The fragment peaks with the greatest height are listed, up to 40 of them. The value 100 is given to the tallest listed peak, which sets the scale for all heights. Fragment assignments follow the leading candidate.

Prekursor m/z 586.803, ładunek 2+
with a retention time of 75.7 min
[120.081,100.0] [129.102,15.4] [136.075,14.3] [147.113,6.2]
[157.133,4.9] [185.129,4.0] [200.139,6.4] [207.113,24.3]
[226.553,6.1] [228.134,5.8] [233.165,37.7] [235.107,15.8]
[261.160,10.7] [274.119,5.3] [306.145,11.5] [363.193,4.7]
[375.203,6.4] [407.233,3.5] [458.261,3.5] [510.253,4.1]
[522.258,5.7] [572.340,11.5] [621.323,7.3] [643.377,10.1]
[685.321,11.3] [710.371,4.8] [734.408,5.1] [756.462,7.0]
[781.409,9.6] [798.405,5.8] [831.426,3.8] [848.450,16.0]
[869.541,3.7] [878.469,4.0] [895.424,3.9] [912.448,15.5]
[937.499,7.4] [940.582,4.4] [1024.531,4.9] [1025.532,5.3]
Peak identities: y1 = 147.113, y3 = 407.233, y4 = 522.258, y5 = 685.321, y6 = 798.405, y7 = 912.448, y8 = 1025.532, b2 = 261.160, b3 = 375.203, y1-H2O = 129.102, y4-CH4SO = 458.261, y5-CH4SO = 621.323, y6-CH4SO = 734.408, y7-CH4SO = 848.450, y7-NH3 = 895.424, a2 = 233.165, internal LN-CO = 200.139, internal LN = 228.134, immonium F = 120.081, immonium Y = 136.075
Call: FLNLYDM[+15.9949]LK
Probability correct: 99%
Modifications: oxidation on M7
Formula: C55H85N11O15S
Explained intensity: 65%
Backbone bonds with an ion: 7 of 8
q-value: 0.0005
Source protein: Glycoside hydrolase (Ferpe_1204, H9UCP9)
Position in protein: 489-497
Order taken from the database: M7-L8
Probable second peptide in the scan: FSGVASLFTDK (2+, m/z 586.30): b2 = 235.107, y4 = 510.253, y6 = 710.371, y7 = 781.409, y9 = 937.499, y10 = 1024.531

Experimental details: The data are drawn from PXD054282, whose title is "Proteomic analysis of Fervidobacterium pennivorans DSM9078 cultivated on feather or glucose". The biological material was derived from Fervidobacterium pennivorans DSM 9078. The sample: strain: DSM 9078; genome: CP003260. The peptides come from proteins digested with trypsin. Spectra from Orbitrap Exploris 480.